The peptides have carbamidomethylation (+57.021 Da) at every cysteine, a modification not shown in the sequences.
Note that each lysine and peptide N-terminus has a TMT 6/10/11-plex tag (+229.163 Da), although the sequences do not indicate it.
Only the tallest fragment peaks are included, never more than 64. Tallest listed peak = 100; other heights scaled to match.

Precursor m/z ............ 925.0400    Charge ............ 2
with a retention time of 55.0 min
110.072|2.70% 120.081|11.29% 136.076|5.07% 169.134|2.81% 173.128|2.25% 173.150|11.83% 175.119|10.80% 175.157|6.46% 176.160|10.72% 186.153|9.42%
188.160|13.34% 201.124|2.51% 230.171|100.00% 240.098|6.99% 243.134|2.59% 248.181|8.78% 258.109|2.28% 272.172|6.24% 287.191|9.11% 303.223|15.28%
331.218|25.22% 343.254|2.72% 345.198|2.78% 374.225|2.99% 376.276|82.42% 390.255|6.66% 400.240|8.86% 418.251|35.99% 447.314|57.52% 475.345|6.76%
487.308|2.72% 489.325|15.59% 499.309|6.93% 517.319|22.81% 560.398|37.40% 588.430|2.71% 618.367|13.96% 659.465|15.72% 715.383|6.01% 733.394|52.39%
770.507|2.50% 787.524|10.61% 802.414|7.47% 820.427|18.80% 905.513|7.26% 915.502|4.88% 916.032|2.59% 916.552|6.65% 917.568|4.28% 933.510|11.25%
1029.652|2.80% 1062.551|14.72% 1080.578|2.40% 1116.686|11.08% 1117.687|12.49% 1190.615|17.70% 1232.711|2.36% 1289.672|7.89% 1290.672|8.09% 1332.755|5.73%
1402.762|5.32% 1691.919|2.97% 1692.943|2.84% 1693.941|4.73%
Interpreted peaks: y1 at 376.28, y2 at 447.31, y3 at 560.40, y4 at 659.47, y5 at 787.52, y7 at 1029.65, y8 at 1116.69, y10 at 1332.76, b1 at 331.22, b2 at 418.25, b3 at 517.32, b4 at 618.37, b5 at 733.39, b6 at 820.43, b7 at 933.51, b8 at 1062.55, b9 at 1190.62, b10 at 1289.67, b11 at 1402.76, b2-H2O at 400.24, b3-H2O at 499.31, b5-H2O at 715.38, b6-H2O at 802.41, b7-H2O at 915.50, a1 at 303.22, a2 at 390.26, a3 at 489.33, a7 at 905.51, prec-H2O(2+) at 916.03, internal VT-CO at 173.13, internal VT at 201.12, internal EQ-H2O at 240.10, internal LE at 243.13, internal EQ at 258.11, intact tag at 230.17, y8 iso1 at 1117.69, b10 iso1 at 1290.67
Rank 1: TSVTDSLEQVLAK
Reliability: 0.99
PTMs: only the fixed ones
Monoisotopic mass: 1848.0610 Da
Precursor error: +2.4 ppm
Explained intensity: 81%
Bond coverage: 12 of 12
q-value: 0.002
Protein match: Nebulin (Neb, A0A571BF58)
Peptide ends: one end was not made by the enzyme

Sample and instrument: Material from Mus musculus was analysed. Experimental condition: strain: C57BL/6 background; material: tibialis anterior muscle; health: mixed: healthy and Duchenne muscular dystrophy models; time: 80 weeks of age; multiplexed genotypes: wild type, mdx, mdx52 (3 mice each); fraction: IEF fraction 38. Enzyme: trypsin. The peptide ions were fragmented by HCD; the mass spectrometer was Q Exactive.